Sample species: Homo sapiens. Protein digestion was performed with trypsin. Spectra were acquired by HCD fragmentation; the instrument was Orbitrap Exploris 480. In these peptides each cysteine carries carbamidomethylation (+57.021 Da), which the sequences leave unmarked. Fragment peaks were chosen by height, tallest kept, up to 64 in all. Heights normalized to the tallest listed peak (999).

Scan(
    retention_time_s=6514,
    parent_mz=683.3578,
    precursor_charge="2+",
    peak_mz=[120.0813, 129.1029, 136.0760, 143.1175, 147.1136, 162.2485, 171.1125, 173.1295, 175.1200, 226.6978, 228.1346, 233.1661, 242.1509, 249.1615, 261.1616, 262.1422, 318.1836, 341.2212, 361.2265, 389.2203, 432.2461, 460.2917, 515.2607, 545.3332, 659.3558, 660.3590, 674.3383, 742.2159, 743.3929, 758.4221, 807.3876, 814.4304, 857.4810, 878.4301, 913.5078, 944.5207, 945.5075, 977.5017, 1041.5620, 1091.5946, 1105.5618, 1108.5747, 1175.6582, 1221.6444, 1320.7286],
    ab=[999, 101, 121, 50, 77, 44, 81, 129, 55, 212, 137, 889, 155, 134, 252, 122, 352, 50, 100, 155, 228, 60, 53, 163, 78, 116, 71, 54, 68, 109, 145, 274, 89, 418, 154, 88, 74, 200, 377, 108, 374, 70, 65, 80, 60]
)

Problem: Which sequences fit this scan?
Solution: FLGAVAM(ox)DLGIDK
Confidence in the match: 99%

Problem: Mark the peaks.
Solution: 147.1136 = y1; 262.1422 = y2; 432.2461 = y4; 545.3332 = y5; 660.3590 = y6; 807.3876 = y7; 878.4301 = y8; 977.5017 = y9; 1105.5618 = y11; 261.1616 = b2; 318.1836 = b3; 389.2203 = b4; 129.1029 = y1-H2O; 743.3929 = y7-CH4SO; 814.4304 = y8-CH4SO; 913.5078 = y9-CH4SO; 1041.5620 = y11-CH4SO; 233.1661 = a2; 361.2265 = a4; 143.1175 = internal LG-CO; 171.1125 = internal LG; 228.1346 = internal GAV; 242.1509 = internal LGA; 341.2212 = internal LGAV; 120.0813 = imm(F)

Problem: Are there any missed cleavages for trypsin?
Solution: It has none.

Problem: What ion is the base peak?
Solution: m/z 120.0813 is labelled imm(F), which refers to the immonium ion of phenylalanine.

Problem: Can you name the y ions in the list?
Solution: y1, y2, y4, y5, y6, y7, y8, y9 and y11.

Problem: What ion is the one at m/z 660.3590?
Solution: The peak at m/z 660.3590 comes from y6, that is, the last 6 residues (DLGIDK), charge 1+.